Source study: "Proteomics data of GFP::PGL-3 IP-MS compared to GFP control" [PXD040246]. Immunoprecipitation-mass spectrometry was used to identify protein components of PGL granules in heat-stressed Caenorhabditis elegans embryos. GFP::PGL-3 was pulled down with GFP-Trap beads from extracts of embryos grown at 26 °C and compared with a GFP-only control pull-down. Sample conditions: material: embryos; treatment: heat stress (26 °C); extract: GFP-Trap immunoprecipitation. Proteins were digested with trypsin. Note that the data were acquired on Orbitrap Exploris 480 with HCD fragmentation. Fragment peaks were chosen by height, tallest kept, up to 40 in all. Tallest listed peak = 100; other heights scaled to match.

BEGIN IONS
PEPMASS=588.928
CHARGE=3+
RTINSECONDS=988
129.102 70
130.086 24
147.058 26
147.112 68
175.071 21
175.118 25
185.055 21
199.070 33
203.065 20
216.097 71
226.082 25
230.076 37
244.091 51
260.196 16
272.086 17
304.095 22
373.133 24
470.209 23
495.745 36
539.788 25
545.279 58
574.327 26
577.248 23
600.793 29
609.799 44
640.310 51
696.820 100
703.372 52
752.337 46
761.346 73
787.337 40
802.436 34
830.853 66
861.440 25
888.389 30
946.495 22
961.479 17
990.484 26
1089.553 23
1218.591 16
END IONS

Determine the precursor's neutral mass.
It comes to 1763.762 Da, via (m/z − 1.00728) × 3.

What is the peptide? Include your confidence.
NEEC(pam)EVENDRISEK (0.90)

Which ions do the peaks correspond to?
129.102 -> y1-H2O; 130.086 -> y1-NH3; 147.112 -> y1; 216.097 -> a2; 226.082 -> b2-H2O; 230.076 -> int(ND); 244.091 -> b2; 304.095 -> int(EC(pam)); 373.133 -> b3; 495.745 -> y8(2+); 545.279 -> y9(2+); 600.793 -> y10-H2O(2+); 609.799 -> y10(2+); 696.820 -> y11(2+); 752.337 -> y12-H2O(2+); 761.346 -> y12(2+); 861.440 -> y7; 990.484 -> y8; 1089.553 -> y9; 1218.591 -> y10

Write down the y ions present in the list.
y1, y7, y8, y9, y10, y11 and y12.

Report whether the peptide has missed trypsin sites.
1, after R10.

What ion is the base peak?
m/z: 696.820 | Ion: y11(2+) | Description: the last 11 residues (CEVENDRISEK), charge 2+

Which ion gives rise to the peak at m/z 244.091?
m/z 244.091 = b2; the first 2 residues (NE), charge 1+.